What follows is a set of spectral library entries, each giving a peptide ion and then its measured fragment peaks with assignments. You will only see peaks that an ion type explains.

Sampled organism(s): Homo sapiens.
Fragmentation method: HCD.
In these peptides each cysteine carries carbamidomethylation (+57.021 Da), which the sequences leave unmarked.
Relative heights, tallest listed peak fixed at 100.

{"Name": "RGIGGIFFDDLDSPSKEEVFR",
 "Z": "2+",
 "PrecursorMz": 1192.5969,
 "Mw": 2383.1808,
 "masses": [112.087, 120.081, 157.109, 175.119, 214.131, 313.187, 322.189, 421.255, 550.297, 679.352, 701.412, 909.453, 946.487, 963.503, 982.471, 991.520, 1060.521, 1061.512, 1078.544, 1114.548, 1175.579, 1183.594, 1184.086, 1289.616, 1306.647, 1376.655, 1393.687, 1421.686],
 "heights": [2, 6, 3, 14, 1, 1, 2, 9, 12, 1, 1, 1, 4, 35, 2, 5, 2, 8, 100, 2, 6, 21, 49, 6, 75, 2, 4, 19],
 "label": ["imm. R-NH3", "imm. F", "y1-H2O", "y1", "b2", "internal PSK", "y2", "y3", "y4", "y5", "b7", "b17-NH3^2", "b9-NH3", "b9", "b18^2", "y8", "b10-H2O", "b10-NH3", "b10", "y20^2", "y10-H2O", "precursor-H2O^2", "precursor-NH3^2", "b12-NH3", "b12", "b13-NH3", "b13", "y12"]}
Assignment confidence: 0.99

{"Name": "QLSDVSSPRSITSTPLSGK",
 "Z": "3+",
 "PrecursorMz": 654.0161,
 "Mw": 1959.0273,
 "masses": [101.070, 129.101, 130.085, 147.112, 183.148, 187.108, 203.065, 204.133, 211.143, 214.154, 224.139, 225.122, 242.149, 291.165, 298.176, 312.155, 427.180, 501.300, 622.351, 648.009, 665.867, 709.383, 758.915, 816.428, 859.945, 916.483],
 "heights": [9, 9, 5, 12, 31, 6, 9, 15, 14, 51, 8, 9, 13, 21, 6, 5, 16, 19, 14, 100, 26, 76, 31, 27, 91, 16],
 "label": ["a1", "y1-H2O", "y1-NH3", "y1", "internal PL-CO", "y2-NH3", "internal SD", "y2", "internal PL", "a2", "b2-H2O", "b2-NH3", "b2", "y3", "internal PLS", "b3-NH3", "b4-NH3", "y5", "y12^2", "precursor-H2O^3", "y13^2", "y14^2", "y15^2", "y16^2", "y17^2", "y18^2"]}
Assignment confidence: 0.99

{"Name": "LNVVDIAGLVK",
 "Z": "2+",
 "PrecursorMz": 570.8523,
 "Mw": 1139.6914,
 "masses": [129.102, 130.086, 147.113, 171.149, 186.123, 199.144, 200.139, 201.123, 211.107, 213.159, 214.118, 228.134, 229.117, 242.149, 246.181, 299.207, 310.176, 314.171, 327.203, 328.185, 341.219, 355.234, 357.176, 359.264, 416.286, 487.323, 600.407, 715.433, 814.501, 913.571, 1027.611],
 "heights": [7, 5, 9, 4, 10, 3, 8, 6, 19, 2, 6, 100, 3, 6, 10, 2, 4, 2, 17, 2, 4, 2, 9, 2, 13, 12, 12, 34, 33, 18, 4],
 "label": ["y1-H2O", "y1-NH3", "y1", "internal VV-CO", "internal NV-CO", "internal VV", "a2", "internal DI-CO", "b2-NH3", "internal LV", "internal NV", "b2", "internal DI", "internal IAG", "y2", "a3", "b3-NH3", "internal VVD", "b3", "internal VDI", "internal AGLV", "internal IAGL", "internal DIAG", "y3", "y4", "y5", "y6", "y7", "y8", "y9", "y10"]}
Assignment confidence: 0.99

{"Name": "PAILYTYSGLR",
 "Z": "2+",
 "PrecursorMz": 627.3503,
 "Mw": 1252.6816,
 "masses": [112.088, 136.076, 141.103, 158.093, 169.098, 175.120, 185.129, 254.187, 282.182, 288.204, 367.272, 395.266, 415.231, 432.258, 578.296, 595.322, 696.369, 841.420, 859.433, 891.472, 954.506, 972.517, 1085.601, 1156.640],
 "heights": [2, 18, 34, 2, 100, 18, 3, 3, 61, 2, 8, 12, 2, 6, 2, 13, 41, 2, 90, 3, 2, 86, 42, 28],
 "label": ["imm. R-NH3", "imm. Y", "a2", "y1-NH3", "b2", "y1", "internal AI", "a3", "b3", "y2", "a4", "b4", "y4-NH3", "y4", "y5-NH3", "y5", "y6", "y7-H2O", "y7", "b8-H2O", "y8-H2O", "y8", "y9", "y10"]}
Assignment confidence: 0.99